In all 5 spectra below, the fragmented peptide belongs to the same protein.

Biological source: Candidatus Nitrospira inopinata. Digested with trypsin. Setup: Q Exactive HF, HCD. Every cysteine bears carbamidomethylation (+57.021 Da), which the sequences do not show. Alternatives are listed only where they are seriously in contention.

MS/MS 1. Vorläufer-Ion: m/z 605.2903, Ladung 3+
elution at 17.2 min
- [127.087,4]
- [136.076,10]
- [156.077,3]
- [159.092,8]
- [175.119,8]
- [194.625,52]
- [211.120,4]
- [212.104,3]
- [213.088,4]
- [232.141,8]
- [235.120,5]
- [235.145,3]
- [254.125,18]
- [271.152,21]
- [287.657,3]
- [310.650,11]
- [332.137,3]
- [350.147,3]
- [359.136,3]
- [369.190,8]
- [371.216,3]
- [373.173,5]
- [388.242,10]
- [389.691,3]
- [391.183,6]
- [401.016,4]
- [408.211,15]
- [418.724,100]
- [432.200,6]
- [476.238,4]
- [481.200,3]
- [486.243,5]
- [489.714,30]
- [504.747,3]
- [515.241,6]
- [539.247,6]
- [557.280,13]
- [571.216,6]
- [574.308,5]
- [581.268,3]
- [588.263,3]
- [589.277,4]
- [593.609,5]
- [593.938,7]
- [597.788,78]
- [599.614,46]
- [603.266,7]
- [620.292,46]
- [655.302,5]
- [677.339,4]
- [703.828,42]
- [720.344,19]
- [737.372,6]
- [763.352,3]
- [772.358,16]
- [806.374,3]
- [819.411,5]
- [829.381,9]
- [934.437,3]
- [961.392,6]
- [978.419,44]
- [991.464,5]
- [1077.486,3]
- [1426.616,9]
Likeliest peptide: NRHPDWGDVYADRGR 99%
Peaks accounted for:
ion	m/z
y1	175.119
y2	232.141
y3	388.242
y3++	194.625
y5	574.308
y5++	287.657
y6	737.372
y6++	369.190
y7++	418.724
y8++	476.238
y9++	504.747
y10++	597.788
y11++	655.302
y12++	703.828
y13++	772.358
y13+++	515.241
b2	271.152
b3	408.211
b5	620.292
b5++	310.650
b6	806.374
b7++	432.200
b8	978.419
b8++	489.714
b9	1077.486
b9++	539.247
b12	1426.616
y3-NH3	371.216
y4-NH3	486.243
y5-NH3	557.280
y6-NH3	720.344
y7-NH3	819.411
y8-NH3	934.437
y9-NH3	991.464
y10-NH3++	589.277
y13-H2O++	763.352
b2-NH3	254.125
b3-NH3	391.183
b5-NH3	603.266
b8-NH3	961.392
b8-NH3++	481.200
precursor-NH3+++	599.614
internal PD	213.088
internal HP	235.120
internal HPD	350.147
internal DWG	359.136
internal PDWGD	571.216
Y immonium	136.076
W immonium	159.092

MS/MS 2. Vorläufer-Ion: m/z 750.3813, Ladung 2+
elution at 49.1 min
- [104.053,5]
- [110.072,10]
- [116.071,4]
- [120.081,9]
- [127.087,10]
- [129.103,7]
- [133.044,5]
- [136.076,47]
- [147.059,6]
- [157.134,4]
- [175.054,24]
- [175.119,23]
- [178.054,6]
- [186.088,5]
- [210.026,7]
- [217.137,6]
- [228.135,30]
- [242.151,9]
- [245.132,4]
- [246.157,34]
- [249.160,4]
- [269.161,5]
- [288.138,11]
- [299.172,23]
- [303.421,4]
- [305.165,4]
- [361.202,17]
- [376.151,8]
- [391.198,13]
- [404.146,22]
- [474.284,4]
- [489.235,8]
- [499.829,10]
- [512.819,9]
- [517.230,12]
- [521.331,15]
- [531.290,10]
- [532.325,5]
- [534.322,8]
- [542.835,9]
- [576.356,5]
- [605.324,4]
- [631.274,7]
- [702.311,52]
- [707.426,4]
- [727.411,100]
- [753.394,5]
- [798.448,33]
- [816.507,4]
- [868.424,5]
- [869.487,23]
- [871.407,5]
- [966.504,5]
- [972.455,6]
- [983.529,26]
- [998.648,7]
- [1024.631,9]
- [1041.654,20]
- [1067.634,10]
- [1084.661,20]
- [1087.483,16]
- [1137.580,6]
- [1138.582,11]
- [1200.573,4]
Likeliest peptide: [-17.0265]-QEYLNAAPVGIDAR 99%
Peaks accounted for:
ion	m/z
y1	175.119
y2	246.157
y5	531.290
y7	727.411
y8	798.448
y9	869.487
y10	983.529
b3	404.146
b4	517.230
b5	631.274
b6	702.311
y10-NH3	966.504
a3	376.151
a4	489.235
internal NA	186.088
internal LN	228.135
internal LNA	299.172
internal YLN	391.198
Y immonium	136.076

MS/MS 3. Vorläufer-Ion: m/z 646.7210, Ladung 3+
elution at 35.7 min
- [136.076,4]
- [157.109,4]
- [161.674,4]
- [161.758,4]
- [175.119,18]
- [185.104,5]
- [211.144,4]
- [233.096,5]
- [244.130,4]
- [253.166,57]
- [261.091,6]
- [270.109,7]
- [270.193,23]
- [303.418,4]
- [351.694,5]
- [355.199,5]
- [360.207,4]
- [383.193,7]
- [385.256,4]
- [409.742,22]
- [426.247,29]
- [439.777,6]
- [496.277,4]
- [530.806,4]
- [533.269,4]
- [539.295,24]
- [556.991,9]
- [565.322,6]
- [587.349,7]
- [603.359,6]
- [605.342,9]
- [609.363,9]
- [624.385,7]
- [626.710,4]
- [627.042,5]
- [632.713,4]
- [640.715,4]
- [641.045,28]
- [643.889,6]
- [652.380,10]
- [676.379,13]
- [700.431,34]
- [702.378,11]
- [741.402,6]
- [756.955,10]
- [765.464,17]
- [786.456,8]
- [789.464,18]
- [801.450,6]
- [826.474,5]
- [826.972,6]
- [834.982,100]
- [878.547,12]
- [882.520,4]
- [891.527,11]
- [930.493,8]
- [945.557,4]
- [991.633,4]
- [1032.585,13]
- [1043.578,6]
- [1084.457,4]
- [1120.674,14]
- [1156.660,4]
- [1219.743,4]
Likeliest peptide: LRPGDIILLEVHRPGPR 99%
Peaks accounted for:
ion	m/z
y1	175.119
y4	426.247
y6++	360.207
y7++	409.742
y9++	530.806
y10++	587.349
y11++	643.889
y12++	700.431
y14++	786.456
y15++	834.982
y15+++	556.991
b2	270.193
b5	539.295
b6	652.380
b7	765.464
b8	878.547
b8++	439.777
b9	991.633
b10	1120.674
b11	1219.743
b13++	756.955
b16++	882.520
y1-H2O	157.109
y5-NH3	565.322
y6-NH3	702.378
y6-NH3++	351.694
y7-NH3	801.450
y8-NH3	930.493
y9-NH3	1043.578
y10-NH3	1156.660
y15-NH3++	826.474
b2-NH3	253.166
a6	624.385
precursor-H2O+++	640.715
precursor-NH3+++	641.045
internal PGD	270.109
internal PGDI	383.193
internal PGDII	496.277
internal PGDIIL	609.363
y15-NH3++ M+1	826.972

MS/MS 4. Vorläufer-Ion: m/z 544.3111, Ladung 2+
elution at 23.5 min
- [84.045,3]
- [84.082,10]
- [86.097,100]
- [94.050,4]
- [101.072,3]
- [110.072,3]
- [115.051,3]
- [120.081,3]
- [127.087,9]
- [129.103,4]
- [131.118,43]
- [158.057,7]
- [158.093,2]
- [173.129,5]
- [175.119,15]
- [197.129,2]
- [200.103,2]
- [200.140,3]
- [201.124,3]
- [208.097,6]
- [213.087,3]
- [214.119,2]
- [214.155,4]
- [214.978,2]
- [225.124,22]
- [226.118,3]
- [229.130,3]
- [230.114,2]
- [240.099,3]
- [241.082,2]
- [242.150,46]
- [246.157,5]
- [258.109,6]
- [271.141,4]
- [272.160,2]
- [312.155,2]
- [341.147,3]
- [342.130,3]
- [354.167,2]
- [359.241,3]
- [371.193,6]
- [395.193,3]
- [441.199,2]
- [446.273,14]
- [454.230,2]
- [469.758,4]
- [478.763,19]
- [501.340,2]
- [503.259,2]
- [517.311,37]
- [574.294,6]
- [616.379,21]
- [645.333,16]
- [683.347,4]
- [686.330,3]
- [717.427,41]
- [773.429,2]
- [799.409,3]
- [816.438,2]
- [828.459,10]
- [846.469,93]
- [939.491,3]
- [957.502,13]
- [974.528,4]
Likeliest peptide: LQETVASLAR 99%
Peaks accounted for:
ion	m/z
y1	175.119
y2	246.157
y3	359.241
y4	446.273
y5	517.311
y6	616.379
y7	717.427
y8	846.469
y9	974.528
b2	242.150
b3	371.193
y1-NH3	158.093
y2-NH3	229.130
y8-H2O	828.459
y9-NH3	957.502
y9-H2O++	478.763
b2-NH3	225.124
b3-NH3	354.167
b4-H2O	454.230
a2	214.155
internal TV-CO	173.129
internal TV	201.124
internal QE-CO	230.114
internal QE-H2O	240.099
internal QE	258.109
internal TVA	272.160
E-H2O immonium	84.045
L/I immonium	86.097
Q immonium	101.072

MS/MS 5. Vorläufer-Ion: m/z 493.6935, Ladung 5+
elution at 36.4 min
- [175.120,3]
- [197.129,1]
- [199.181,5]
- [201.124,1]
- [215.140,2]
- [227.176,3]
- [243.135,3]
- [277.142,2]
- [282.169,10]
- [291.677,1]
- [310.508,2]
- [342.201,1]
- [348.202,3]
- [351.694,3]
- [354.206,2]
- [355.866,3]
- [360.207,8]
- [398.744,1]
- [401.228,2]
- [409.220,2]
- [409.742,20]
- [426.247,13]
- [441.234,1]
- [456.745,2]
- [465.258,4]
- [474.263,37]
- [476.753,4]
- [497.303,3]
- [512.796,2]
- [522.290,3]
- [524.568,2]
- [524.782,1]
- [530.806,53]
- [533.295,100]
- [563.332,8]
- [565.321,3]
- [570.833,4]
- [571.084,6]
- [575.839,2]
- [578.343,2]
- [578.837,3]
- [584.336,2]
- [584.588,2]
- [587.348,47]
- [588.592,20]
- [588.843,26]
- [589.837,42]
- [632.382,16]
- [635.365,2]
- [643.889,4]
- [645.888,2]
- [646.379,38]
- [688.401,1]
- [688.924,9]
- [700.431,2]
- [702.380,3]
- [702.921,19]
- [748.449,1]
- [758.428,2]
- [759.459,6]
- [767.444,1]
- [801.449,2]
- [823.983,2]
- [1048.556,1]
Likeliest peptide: IAADRLRPGDIILLEVHRPGPR 99%
Peaks accounted for:
ion	m/z
y1	175.120
y4	426.247
y5++	291.677
y6++	360.207
y7++	409.742
y8++	474.263
y9++	530.806
y9+++	354.206
y10++	587.348
y11++	643.889
y12++	700.431
b7++	398.744
b10++	533.295
b10+++	355.866
b11++	589.837
b12++	646.379
b13++	702.921
b14++	759.459
b15++	823.983
y4-NH3	409.220
y5-NH3	565.321
y6-NH3	702.380
y6-NH3++	351.694
y7-NH3	801.449
y7-NH3++	401.228
y8-H2O++	465.258
y9-NH3++	522.290
y10-H2O++	578.343
y10-NH3++	578.837
b10-NH3	1048.556
b10-NH3++	524.782
internal II-CO	199.181
internal LE-CO	215.140
internal II	227.176
internal LE	243.135
internal DII	342.201

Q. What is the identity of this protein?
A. Serine protease (NITINOP_1488, A0A0S4KRT8).

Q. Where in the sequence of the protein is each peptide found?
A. LQETVASLAR (77-86), QEYLNAAPVGIDAR (158-171), IAADRLRPGDIILLEVHRPGPR (263-284), LRPGDIILLEVHRPGPR (268-284), NRHPDWGDVYADRGR (379-393).

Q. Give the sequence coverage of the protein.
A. 61 out of 611 residues (10%).